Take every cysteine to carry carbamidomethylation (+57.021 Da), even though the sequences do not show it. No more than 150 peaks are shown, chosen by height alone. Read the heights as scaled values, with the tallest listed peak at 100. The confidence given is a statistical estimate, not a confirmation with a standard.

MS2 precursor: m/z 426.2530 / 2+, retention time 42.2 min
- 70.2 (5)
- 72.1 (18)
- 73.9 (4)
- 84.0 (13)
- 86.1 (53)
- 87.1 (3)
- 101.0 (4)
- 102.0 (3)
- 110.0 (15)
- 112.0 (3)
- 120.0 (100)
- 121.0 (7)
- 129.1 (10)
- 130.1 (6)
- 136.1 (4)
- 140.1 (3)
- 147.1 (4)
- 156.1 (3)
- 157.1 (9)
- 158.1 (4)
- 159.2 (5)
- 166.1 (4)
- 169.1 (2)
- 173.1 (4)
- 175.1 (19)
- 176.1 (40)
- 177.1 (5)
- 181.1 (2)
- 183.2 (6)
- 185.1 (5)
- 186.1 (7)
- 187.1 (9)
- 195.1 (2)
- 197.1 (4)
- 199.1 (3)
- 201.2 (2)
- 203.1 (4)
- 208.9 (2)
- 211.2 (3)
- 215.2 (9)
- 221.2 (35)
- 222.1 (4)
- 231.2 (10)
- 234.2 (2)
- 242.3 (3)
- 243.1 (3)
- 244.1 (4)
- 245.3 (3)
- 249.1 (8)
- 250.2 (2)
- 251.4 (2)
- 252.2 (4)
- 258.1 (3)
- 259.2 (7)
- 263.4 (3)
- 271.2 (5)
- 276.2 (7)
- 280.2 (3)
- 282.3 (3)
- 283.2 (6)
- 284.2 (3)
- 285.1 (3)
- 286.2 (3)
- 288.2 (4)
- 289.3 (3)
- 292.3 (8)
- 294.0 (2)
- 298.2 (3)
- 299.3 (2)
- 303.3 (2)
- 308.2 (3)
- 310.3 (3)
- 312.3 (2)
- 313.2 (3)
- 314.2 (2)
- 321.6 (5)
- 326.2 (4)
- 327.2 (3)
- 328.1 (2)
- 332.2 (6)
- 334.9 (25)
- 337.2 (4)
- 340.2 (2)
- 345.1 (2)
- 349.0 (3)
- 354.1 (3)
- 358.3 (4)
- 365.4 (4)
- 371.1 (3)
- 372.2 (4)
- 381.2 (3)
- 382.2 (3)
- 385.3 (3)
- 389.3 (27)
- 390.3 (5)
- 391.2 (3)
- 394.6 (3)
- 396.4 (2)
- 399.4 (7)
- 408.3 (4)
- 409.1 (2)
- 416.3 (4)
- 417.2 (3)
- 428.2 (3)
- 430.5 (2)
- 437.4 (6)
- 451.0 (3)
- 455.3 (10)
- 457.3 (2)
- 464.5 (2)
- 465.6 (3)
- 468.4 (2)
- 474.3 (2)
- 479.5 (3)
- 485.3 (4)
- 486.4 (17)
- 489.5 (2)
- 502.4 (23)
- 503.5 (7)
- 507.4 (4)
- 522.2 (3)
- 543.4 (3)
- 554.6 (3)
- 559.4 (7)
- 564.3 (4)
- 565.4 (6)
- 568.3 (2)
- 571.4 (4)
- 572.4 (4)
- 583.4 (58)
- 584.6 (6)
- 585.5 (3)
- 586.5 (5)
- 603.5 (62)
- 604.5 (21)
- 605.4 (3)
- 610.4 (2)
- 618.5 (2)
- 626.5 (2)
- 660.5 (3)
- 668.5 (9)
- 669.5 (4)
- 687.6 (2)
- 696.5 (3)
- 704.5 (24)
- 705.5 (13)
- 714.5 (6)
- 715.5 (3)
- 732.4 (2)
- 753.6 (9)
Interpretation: FTTLLTR, high
Mass error: +0.2 ppm | Intensity explained: 30% | Cleavages seen: 6 of 6 | Protein: 2-C-methyl-D-erythritol 2,4-cyclodiphosphate synthase (TGME49_255690, S8F0G8) | Position in protein: 285-291 | Taxon: Toxoplasma gondii | Measured neutral mass: 850.491 Da
Fragment assignments:
  175.1 y1
  276.2 y2
  389.3 y3
  502.4 y4
  603.5 y5
  704.5 y6
  157.1 y1-H2O
  231.2 b2-H2O
  332.2 b3-H2O
  221.2 a2
  86.1 immonium L/I
  390.3 y3 isotope
  503.5 y4 isotope
  604.5 y5 isotope
  705.5 y6 isotope

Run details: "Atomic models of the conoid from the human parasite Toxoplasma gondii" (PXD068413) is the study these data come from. The sample material stems from Toxoplasma gondii. Enzymatic digestion was performed using trypsin. What were the spectra measured on? Orbitrap Eclipse. The fragment scans are low resolution (about ±0.5 m/z).